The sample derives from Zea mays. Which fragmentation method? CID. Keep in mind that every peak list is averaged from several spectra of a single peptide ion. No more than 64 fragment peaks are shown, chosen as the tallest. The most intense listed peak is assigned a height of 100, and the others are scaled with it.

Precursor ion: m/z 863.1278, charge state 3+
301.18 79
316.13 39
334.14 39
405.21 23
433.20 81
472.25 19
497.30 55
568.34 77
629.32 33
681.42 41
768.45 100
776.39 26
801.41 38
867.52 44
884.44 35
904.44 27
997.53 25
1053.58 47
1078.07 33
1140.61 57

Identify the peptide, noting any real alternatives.
1. TTMVPVFQSLETISGEVSIAPVPGK | confident, 99%

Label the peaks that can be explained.
301.18 -> y3, 316.13 -> b3-H2O, 334.14 -> b3, 405.21 -> a4, 433.20 -> b4, 472.25 -> internal-PVFQ, 497.30 -> y5, 568.34 -> y6, 629.32 -> b6, 681.42 -> y7, 768.45 -> y8, 776.39 -> b7, 867.52 -> y9, 904.44 -> b8, 1053.58 -> y11, 1078.07 -> y21 2+, 1140.61 -> y12

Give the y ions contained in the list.
y3, y5, y6, y7, y8, y9, y11, y12 and y21.